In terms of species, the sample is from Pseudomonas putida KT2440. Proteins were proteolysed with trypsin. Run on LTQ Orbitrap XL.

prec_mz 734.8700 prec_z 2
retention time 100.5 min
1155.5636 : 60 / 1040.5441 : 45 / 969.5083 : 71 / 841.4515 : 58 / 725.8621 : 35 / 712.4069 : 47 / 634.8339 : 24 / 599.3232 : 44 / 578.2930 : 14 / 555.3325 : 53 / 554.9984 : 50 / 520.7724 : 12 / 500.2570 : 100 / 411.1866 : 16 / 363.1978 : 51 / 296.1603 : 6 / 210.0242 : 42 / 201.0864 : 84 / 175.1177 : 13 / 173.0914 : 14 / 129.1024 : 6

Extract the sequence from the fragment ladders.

Given a precursor m/z of 734.8700 and a charge of 2+, the neutral mass equals 1467.725 Da.

Reading from the C-terminal end, the y series starts at water plus a proton (19.018):
y1 175.1177: +156.0999 = R
y3 363.1978: +188.0801 = perhaps G + M, or S + T (order unknown)
y4 500.2570: +137.0592 = H
y5 599.3232: +99.0662 = V
y6 712.4069: +113.0837 = L/I
y7 841.4515: +129.0446 = E
y8 969.5083: +128.0568 = Q
y9 1040.5441: +71.0358 = A
y10 1155.5636: +115.0195 = D
From the last y ion to the whole peptide (MH+): 313.17 = a gap of unknown composition

Result: {313.17}DAQELVH{188.0801}R, incomplete where a mass is shown. L = Leu or Ile.

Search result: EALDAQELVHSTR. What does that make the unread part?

The gap of 313.17 is EAL, calculated 313.164.
The gap of 188.0801 is ST, calculated 188.080.
Peptide mass: 1467.732 Da (calculated).

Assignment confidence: very high, 99%
Peak assignments:
173.0914,a2+
175.1177,y1+
201.0864,b2+
296.1603,b3-H2O+
363.1978,y3+
411.1866,b4-H2O+
500.2570,y4+
520.7724,y9++
578.2930,y10++
599.3232,y5+
634.8339,y11++
712.4069,y6+
725.8621,precursor-H2O++
841.4515,y7+
969.5083,y8+
1040.5441,y9+
1155.5636,y10+